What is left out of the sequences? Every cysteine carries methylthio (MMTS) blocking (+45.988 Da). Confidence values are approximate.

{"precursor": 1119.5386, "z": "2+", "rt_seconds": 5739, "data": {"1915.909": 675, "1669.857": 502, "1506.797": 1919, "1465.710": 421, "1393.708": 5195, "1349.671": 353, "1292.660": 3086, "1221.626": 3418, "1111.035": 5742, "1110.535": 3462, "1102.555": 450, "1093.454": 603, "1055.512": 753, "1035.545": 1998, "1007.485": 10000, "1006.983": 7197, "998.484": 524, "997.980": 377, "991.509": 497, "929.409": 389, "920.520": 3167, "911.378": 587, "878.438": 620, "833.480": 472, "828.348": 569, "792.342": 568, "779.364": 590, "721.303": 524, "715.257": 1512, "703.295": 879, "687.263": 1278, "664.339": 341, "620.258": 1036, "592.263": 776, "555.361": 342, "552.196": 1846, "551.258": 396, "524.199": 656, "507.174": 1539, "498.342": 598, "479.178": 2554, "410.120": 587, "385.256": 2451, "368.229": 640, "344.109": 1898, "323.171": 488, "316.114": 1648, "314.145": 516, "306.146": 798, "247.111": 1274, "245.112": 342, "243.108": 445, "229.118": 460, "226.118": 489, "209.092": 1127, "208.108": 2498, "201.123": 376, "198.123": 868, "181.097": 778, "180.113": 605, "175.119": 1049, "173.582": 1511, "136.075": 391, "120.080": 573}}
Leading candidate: QPPPCYLTAWDSSTFLPLR (secure)
Modified residues: only the fixed ones | Molecular formula: C103H152N24O28S2 | Calculated monoisotopic mass: 2237.0649 Da | Precursor mass error: -1.0 ppm | Share of listed intensity explained: 78% | Bond coverage: 14 of 18 | Protein match: Guanine nucleotide-exchange factor SEC12 (Preb, Q9WUQ2) | Protein positions: 276-294 | Protein's organism: Mus musculus | Order taken from the database: P4-C5, S13-F15, P17-L18
Peak labels: 175.12 -> y1, 385.26 -> y3, 498.34 -> y4, 833.48 -> y7, 920.52 -> y8, 1035.55 -> y9, 1221.63 -> y10, 1292.66 -> y11, 1393.71 -> y12, 1506.80 -> y13, 1669.86 -> y14, 1915.91 -> y16, 1006.98 -> y17 2+, 1055.51 -> y18 2+, 226.12 -> b2, 323.17 -> b3, 368.23 -> y3-NH3, 997.98 -> y17-H2O 2+, 208.11 -> b2-H2O, 209.09 -> b2-NH3, 306.15 -> b3-NH3, 552.20 -> b5-NH3, 715.26 -> b6-NH3, 828.35 -> b7-NH3, 198.12 -> a2, 1110.54 -> precursor-H2O 2+, 1111.04 -> precursor-NH3 2+, 344.11 -> internal-PPC, 410.12 -> internal-PCY, 507.17 -> internal-PPCY, 620.26 -> internal-PPCYL, 721.30 -> internal-PPCYLT, 120.08 -> immonium F, 136.08 -> immonium Y, 998.48 -> y17-H2O 2+ 13C, 1007.49 -> y17 2+ 13C

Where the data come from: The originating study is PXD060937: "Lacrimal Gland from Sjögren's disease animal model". Taxonomy: Mus musculus. The sample: material: lacrimal gland; strain: BALB/c; health: healthy control; time: 38 weeks of age; extract: urea lysate, S-Trap tryptic digest. Digest: trypsin. Instrument = Orbitrap Fusion ETD; fragmentation = HCD.